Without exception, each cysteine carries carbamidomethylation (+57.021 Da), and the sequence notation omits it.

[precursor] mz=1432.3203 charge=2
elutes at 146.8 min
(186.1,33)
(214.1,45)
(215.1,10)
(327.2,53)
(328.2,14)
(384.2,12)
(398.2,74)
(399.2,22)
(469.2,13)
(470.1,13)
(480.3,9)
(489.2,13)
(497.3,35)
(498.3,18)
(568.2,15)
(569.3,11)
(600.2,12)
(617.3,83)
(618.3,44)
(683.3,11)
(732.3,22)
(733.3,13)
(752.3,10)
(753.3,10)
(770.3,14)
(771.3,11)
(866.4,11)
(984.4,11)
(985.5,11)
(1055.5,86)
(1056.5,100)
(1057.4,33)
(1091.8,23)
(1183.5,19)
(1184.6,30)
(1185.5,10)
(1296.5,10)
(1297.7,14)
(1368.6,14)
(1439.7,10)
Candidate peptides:
1. NVIAVADSLTSQLLAALKPLIDQGGLSR (confidence 99%)
Modified residues: none
Formula: C126H219N35O40
Calculated monoisotopic mass: 2862.6179 Da
Bonds covered: 13 of 27
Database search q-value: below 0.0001
Annotated peaks: a2 (186.1) | b2 (214.1) | b3 (327.2) | b4 (398.2) | b4 13C (399.2) | a5 (469.2) | b5-NH3 (480.3) | y5 (489.2) | b5 (497.3) | b6 (568.2) | y6-NH3 (600.2) | y6 (617.3) | y6 13C (618.3) | b7 (683.3) | y7 (732.3) | y7 13C (733.3) | b8-H2O (752.3) | b8-NH3 (753.3) | b8 (770.3) | b9-NH3 (866.4) | b10 (984.4) | y10 (1055.5) | y11 (1183.5) | y23^2+ (1184.6)

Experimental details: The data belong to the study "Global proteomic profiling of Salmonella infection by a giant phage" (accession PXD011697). Sample organism: Salmonella phage SPN3US. Conditions of this sample: material: cells; medium: M9CA medium with glucose. The protease used was trypsin. Tandem mass spectra were obtained on Orbitrap Fusion Lumos. Fragment m/z values are accurate only to about 0.5.